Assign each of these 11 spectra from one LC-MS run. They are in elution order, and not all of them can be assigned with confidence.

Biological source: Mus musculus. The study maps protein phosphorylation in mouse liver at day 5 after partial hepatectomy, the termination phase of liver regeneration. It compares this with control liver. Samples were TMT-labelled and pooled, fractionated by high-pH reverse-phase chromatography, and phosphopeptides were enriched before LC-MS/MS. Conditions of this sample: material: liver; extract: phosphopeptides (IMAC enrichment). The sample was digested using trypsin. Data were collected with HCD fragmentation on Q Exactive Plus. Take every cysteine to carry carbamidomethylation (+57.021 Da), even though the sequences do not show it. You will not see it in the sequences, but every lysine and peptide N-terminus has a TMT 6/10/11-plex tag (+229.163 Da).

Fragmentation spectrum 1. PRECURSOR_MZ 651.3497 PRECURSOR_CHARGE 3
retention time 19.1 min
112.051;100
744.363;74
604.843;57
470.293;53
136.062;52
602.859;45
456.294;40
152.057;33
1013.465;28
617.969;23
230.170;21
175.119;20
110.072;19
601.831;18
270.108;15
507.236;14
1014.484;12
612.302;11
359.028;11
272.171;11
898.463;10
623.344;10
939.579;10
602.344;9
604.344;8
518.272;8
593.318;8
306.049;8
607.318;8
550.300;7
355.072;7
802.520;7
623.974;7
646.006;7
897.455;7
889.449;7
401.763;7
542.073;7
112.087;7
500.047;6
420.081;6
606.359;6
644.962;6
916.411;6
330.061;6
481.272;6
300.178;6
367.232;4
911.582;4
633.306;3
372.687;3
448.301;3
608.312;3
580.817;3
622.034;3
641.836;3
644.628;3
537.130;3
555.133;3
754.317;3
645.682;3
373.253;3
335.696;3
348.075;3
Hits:
1. KASGHPGDPESQQR [near certain]
Molecular formula: C76[13C]8H136N24[15N]2O27; Protein's organism: Mus musculus; Residues the ladder does not order: K1-S3, G7-D8, P9-E10, S11-Q13
Interpreted peaks:
744.36,y6
604.84,b8(2+)
470.29,b5(2+)
1013.47,y9
230.17,intact tag
175.12,y1
110.07,Imm-H
270.11,int PGD
507.24,y9(2+)
939.58,b5
518.27,y4
802.52,b4
401.76,b4(2+)
112.09,Imm-R-NH3
916.41,y8
911.58,a5
372.69,y6(2+)
373.25,b3(2+)

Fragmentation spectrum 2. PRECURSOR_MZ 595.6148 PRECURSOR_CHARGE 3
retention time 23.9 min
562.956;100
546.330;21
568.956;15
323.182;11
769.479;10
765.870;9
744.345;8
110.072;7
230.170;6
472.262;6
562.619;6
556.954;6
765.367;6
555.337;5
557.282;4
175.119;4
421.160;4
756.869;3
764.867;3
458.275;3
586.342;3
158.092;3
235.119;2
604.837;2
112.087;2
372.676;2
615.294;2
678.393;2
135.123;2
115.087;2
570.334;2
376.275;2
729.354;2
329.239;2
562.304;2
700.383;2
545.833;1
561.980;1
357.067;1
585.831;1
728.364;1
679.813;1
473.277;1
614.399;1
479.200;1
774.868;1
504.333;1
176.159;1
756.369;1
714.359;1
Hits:
1. VEQNSRPVS(ph)CSGR [very likely]
2. VEQNSRPVSCS(ph)GR [long shot]
Molecular formula: C65[13C]4H119N23[15N]O27PS; Protein's organism: Mus musculus; Residues the ladder does not order: E2-Q3, S5-R6, P7-S9, C10-G12
Interpreted peaks (best match):
562.96,prec-H3PO4(3+)
744.35,y7-H3PO4
230.17,intact tag
472.26,b6(2+)
175.12,y1
756.87,b12-H3PO4(2+)
586.34,b3
158.09,y1-NH3
604.84,b9-H3PO4(2+)
112.09,Imm-R-NH3
372.68,y7-H3PO4(2+)
615.29,y11-H3PO4(2+)
329.24,b1
700.38,b4
728.36,b11-H3PO4(2+)
679.81,y12-H3PO4(2+)
479.20,y4

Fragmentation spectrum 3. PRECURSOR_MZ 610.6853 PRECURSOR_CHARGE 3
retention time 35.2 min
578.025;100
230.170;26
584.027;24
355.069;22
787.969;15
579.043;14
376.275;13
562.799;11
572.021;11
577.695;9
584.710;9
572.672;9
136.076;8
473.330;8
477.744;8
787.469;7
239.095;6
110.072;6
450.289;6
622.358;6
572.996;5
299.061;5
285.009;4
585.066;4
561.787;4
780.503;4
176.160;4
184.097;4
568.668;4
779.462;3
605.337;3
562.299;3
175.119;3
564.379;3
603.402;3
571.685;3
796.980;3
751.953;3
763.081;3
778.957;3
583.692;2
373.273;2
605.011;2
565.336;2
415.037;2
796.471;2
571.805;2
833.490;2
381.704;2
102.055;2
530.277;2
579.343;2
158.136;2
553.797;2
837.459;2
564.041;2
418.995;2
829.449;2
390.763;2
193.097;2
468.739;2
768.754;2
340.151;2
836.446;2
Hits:
1. SKVGS(ph)TENIK [likely]
2. S(ph)KVGSTENIK [long shot]
Protein's organism: Mus musculus
Interpreted peaks (best match):
578.03,prec-H3PO4(3+)
230.17,intact tag
376.28,y1
450.29,b5-H3PO4(2+)
622.36,b8-H3PO4(2+)
603.40,y3
605.01,prec-NH3(3+)
565.34,b7-H3PO4(2+)
833.49,y5
102.06,Imm-E

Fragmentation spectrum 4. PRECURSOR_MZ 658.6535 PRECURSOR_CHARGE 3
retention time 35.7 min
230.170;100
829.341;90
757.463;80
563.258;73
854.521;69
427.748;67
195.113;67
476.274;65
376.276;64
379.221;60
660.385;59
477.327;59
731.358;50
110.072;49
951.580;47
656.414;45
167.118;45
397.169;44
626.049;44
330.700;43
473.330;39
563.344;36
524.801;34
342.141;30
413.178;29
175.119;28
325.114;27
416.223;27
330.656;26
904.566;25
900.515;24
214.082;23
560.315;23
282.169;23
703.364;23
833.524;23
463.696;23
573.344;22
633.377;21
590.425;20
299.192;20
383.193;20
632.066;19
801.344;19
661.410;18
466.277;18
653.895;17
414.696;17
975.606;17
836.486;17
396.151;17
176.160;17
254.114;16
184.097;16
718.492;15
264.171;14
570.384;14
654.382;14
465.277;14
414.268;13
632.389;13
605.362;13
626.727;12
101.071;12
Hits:
1. S(ph)PS(ph)PAPPPPPPPPPPR [near certain]
Molecular formula: C83[13C]4H135N20[15N]O27P2; Protein's organism: Mus musculus; Residues the ladder does not order: P2-P6
Interpreted peaks:
230.17,intact tag
427.75,y8(2+)
476.27,y9(2+)
379.22,y7(2+)
660.39,y6
397.17,b1
524.80,y10(2+)
175.12,y1
282.17,y5(2+)
466.28,y4

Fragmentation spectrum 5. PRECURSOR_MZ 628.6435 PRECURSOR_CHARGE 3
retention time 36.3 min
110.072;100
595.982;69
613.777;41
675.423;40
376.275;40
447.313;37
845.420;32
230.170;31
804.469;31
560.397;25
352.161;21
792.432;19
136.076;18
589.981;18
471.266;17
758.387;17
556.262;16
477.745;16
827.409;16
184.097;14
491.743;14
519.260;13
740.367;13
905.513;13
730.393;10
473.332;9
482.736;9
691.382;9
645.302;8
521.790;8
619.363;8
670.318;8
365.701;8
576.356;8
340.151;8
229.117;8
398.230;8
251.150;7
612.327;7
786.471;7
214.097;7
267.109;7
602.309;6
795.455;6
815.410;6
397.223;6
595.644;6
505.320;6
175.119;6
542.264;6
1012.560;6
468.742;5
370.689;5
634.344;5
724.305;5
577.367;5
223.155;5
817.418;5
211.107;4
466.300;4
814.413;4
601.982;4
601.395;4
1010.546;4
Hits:
1. SSDGS(ph)LSHEDLAK [very likely]
2. SSDGSLS(ph)HEDLAK [long shot]
Molecular formula: C70[13C]8H129N18[15N]2O31P; Protein's organism: Mus musculus; Residues the ladder does not order: S1-D3, G4-S7
Interpreted peaks (best match):
110.07,Imm-H
595.98,prec-H3PO4(3+)
613.78,b10-H3PO4(2+)
675.42,y4
376.28,y1
447.31,y2
845.42,b7-H3PO4
230.17,intact tag
804.47,y5
560.40,y3
471.27,y6(2+)
758.39,b6-H3PO4
556.26,b9-H3PO4(2+)
491.74,b8-H3PO4(2+)
519.26,b3
645.30,b5-H3PO4
670.32,b11-H3PO4(2+)
229.12,int DL
267.11,int HE
634.34,y10-H3PO4(2+)
1010.55,y7-H2O

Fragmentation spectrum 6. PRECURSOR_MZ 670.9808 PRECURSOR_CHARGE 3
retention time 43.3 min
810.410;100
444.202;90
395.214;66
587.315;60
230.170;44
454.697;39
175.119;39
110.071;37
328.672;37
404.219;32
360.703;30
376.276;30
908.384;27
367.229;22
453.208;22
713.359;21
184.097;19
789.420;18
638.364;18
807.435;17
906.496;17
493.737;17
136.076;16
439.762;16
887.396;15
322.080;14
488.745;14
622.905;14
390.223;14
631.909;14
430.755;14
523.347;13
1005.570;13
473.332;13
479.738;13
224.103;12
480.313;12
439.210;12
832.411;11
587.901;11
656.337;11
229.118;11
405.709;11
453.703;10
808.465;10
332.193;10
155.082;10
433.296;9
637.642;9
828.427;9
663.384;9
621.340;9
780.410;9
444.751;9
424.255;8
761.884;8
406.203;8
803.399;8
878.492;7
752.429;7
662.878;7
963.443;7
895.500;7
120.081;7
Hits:
1. HLGGS(ph)GSVVPGS(ph)PSLDR [near certain]
Molecular formula: C76[13C]4H134N23[15N]O32P2; Protein's organism: Mus musculus; Residues the ladder does not order: G3-S7, P10-S12, P13-D16
Interpreted peaks:
810.41,y8-H3PO4
444.20,b7-H2O(2+)
587.32,y5
230.17,intact tag
454.70,y8(2+)
175.12,y1
110.07,Imm-H
328.67,y6-H3PO4(2+)
404.22,b7-H3PO4(2+)
360.70,b6-H3PO4(2+)
908.38,y8
367.23,b1
453.21,b7(2+)
713.36,y7-H3PO4
807.44,b7-H3PO4
906.50,b8-H3PO4
493.74,b8-H2O(2+)
887.40,b7-H2O
322.08,int PGS(ph)
1005.57,b9-H3PO4
480.31,b2
656.34,y6-H3PO4
229.12,int LD
405.71,y8-H3PO4(2+)
332.19,b5-H3PO4(2+)
155.08,int PG
663.38,b5-H3PO4

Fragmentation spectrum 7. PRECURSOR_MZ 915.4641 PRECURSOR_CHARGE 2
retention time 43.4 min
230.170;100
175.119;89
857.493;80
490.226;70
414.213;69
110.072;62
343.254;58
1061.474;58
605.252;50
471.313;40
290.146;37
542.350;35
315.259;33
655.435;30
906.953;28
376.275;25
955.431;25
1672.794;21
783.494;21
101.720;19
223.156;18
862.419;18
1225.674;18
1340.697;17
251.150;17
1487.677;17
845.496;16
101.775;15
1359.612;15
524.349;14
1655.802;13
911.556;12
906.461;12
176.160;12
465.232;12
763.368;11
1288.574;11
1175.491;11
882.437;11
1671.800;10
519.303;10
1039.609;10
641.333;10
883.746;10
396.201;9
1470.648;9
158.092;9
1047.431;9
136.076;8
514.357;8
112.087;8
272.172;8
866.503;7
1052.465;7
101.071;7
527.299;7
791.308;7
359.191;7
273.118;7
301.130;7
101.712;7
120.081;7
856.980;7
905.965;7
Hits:
1. IQALQQQADDAEDR [near certain]
Molecular formula: C72[13C]4H125N22[15N]O29; Protein's organism: Mus musculus; Residues the ladder does not order: A8-D9, A11-E12
Interpreted peaks:
230.17,intact tag
175.12,y1
490.23,y4
343.25,b1
605.25,y5
471.31,b2
290.15,y2
542.35,b3
315.26,a1
655.44,b4
906.95,prec-NH3(2+)
783.49,b5
1225.67,b9
1340.70,b10
1487.68,y13
1359.61,y12
1655.80,b13
911.56,b6
906.46,prec-H2O(2+)
1288.57,y11
1175.49,y10
1039.61,b7
1470.65,y13-NH3
158.09,y1-NH3
1047.43,y9
514.36,a3
112.09,Imm-R-NH3
101.07,Imm-Q
273.12,y2-NH3

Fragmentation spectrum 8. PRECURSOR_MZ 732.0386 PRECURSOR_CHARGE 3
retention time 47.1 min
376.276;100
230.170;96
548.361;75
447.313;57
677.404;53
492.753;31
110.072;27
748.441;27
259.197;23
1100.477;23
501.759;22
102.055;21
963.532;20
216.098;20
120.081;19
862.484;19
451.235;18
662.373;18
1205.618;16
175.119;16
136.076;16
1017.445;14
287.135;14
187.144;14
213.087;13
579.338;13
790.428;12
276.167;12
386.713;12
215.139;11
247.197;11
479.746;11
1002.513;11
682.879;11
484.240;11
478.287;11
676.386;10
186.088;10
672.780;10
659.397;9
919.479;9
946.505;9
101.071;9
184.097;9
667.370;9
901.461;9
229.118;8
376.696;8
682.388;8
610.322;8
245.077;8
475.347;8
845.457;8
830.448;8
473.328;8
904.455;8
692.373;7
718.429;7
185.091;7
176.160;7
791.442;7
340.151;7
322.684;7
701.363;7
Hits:
1. TFTT(ph)QETITNAETAK [very likely]
Molecular formula: C86[13C]8H155N20[15N]2O35P; Residues the ladder does not order: T1-F2, T4-E6, T7-I8
Interpreted peaks:
376.28,y1
230.17,intact tag
548.36,y3
447.31,y2
677.40,y4
748.44,y5
1100.48,b7-H2O
102.06,Imm-E
963.53,y7
216.10,int TN
120.08,Imm-F
862.48,y6
662.37,b4-H3PO4
1017.45,b6
287.14,int TNA
187.14,int TI-CO
579.34,b3
790.43,b5-H3PO4
215.14,int TI
478.29,b2
186.09,int NA
659.40,y4-H2O
919.48,b6-H3PO4
946.51,y7-NH3
101.07,Imm-Q
845.46,y6-NH3

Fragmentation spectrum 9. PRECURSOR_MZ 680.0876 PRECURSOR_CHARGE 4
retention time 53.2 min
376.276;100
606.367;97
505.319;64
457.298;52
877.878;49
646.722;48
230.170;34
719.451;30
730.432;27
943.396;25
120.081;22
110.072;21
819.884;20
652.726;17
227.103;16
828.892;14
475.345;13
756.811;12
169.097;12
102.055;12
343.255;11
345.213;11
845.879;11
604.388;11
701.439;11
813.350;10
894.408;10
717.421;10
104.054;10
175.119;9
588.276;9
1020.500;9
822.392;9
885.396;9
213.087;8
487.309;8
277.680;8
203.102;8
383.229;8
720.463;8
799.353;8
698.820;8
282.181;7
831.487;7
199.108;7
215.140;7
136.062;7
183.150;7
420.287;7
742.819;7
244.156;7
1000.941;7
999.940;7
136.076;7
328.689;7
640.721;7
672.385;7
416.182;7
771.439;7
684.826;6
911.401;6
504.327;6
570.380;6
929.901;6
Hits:
1. INPYM(ox)SS(ph)PCHIEMILTEK [likely]
2. INPYM(ox)S(ph)SPCHIEMILTEK [long shot]
Interpreted peaks (best match):
376.28,y1
606.37,y3
505.32,y2
457.30,b2
877.88,b12(2+)
230.17,intact tag
719.45,y4
943.40,b13(2+)
110.07,Imm-H
828.89,b12-H3PO4(2+)
756.81,b10(2+)
102.06,Imm-E
343.26,b1
701.44,y4-H2O
813.35,b11(2+)
894.41,b13-H3PO4(2+)
717.42,b4
104.05,Imm-M
1020.50,b7-H3PO4
487.31,y2-H2O
215.14,int LT
244.16,y2-H2O(2+)
999.94,b14(2+)
136.08,Imm-Y

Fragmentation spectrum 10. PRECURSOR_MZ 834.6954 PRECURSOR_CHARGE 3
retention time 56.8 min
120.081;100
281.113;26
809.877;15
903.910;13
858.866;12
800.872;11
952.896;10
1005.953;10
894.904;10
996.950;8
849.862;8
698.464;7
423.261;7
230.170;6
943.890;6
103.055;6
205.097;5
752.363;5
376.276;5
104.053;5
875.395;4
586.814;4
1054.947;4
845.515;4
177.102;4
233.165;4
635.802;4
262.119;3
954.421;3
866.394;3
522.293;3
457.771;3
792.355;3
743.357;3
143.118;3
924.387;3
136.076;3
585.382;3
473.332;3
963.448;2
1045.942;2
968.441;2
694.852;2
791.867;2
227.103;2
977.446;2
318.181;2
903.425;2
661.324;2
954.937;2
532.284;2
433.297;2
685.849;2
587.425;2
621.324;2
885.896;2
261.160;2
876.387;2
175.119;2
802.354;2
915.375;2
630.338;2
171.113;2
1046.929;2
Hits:
1. KEES(ph)EESEDDMGFGLFD [near certain]
Molecular formula: C98[13C]8H159N20[15N]2O43PS; Protein's organism: Mus musculus; Residues the ladder does not order: S4-E6, S7-D10, F13-G14, F16-D17
Interpreted peaks:
120.08,Imm-F
281.11,y2
809.88,b10-H3PO4(2+)
903.91,b12-H3PO4(2+)
858.87,b10(2+)
952.90,b12(2+)
1005.95,b14-H3PO4(2+)
849.86,b10-H2O(2+)
698.46,b2-H2O
423.26,b3(2+)
230.17,intact tag
943.89,b12-H2O(2+)
205.10,int GF
752.36,b9-H3PO4(2+)
104.05,Imm-M
875.40,b11-H3PO4(2+)
586.81,b6-H3PO4(2+)
1054.95,b14(2+)
845.52,b3
177.10,int GF-CO
233.17,int LF-CO
635.80,b6(2+)
262.12,int GFG
522.29,b5-H3PO4(2+)
457.77,b4-H3PO4(2+)
792.36,b9-H2O(2+)
143.12,int GL-CO
924.39,b11(2+)
1045.94,b14-H2O(2+)
694.85,b8-H3PO4(2+)
977.45,b13-H3PO4(2+)
318.18,int FGL
587.43,b1
261.16,int LF
915.38,b11-H2O(2+)
171.11,int GL

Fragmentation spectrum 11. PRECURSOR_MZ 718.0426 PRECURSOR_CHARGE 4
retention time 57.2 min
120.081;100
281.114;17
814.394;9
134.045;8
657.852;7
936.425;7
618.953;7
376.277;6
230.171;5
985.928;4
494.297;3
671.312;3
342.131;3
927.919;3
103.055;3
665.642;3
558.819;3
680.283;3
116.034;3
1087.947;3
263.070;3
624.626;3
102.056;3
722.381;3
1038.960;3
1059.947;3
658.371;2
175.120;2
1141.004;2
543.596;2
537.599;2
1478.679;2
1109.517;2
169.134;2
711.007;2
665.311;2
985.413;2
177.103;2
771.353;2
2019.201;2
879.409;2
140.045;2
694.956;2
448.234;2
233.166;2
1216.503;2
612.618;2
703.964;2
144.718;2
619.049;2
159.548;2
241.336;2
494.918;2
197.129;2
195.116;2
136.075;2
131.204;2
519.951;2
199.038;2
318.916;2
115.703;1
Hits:
1. AEAKEES(ph)EES(ph)DEDM(ox)GFGLFD [very likely]
Molecular formula: C109[13C]8H177N23[15N]2O52P2S; Protein's organism: Mus musculus; Residues the ladder does not order: A1-E5, S7-E9, S10-L18
Interpreted peaks:
120.08,Imm-F
281.11,y2
134.05,y1
657.85,b8-H3PO4(2+)
230.17,intact tag
494.30,b5(2+)
558.82,b6(2+)
116.03,y1-H2O
263.07,int DM(ox)
102.06,Imm-E
722.38,b9-H3PO4(2+)
985.41,b13-H3PO4(2+)
771.35,b9(2+)